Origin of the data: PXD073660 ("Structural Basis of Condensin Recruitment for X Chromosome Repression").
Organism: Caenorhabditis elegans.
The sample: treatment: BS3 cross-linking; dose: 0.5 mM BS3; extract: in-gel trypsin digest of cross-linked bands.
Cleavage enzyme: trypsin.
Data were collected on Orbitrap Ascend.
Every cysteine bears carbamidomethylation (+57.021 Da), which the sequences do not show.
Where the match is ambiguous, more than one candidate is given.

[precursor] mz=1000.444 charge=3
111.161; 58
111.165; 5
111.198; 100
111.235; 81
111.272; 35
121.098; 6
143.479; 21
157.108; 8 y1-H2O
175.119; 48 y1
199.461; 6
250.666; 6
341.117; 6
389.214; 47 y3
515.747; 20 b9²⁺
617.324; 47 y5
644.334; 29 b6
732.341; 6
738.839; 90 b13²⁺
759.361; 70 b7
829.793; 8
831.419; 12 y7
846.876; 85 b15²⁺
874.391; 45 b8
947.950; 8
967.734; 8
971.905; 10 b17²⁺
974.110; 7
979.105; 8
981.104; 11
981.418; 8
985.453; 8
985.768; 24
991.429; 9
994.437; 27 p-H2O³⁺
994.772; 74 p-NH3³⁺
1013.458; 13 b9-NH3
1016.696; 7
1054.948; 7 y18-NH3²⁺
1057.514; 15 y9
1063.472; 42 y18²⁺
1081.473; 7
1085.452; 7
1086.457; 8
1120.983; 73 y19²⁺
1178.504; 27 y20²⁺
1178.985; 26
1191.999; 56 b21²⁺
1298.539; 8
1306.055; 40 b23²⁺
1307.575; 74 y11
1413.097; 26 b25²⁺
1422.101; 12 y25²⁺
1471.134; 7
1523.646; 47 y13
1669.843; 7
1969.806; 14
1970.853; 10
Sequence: RALTSDDDRPYADTDSM(diox)PEVDLDVDR [very likely]
Elemental formula: C121H191N35O52S; Calculated monoisotopic mass: 2998.3098 Da; Bonds covered: 12 of 25; From protein: Chromosome condensation protein dpy-27 (dpy-27, P48996); Observed mass: 2998.310 Da; Residues the ladder does not order: A2-D6, P10-D13, T14-D15, S16-M17, P18-E19, V20-D21, L22-D23, V24-D25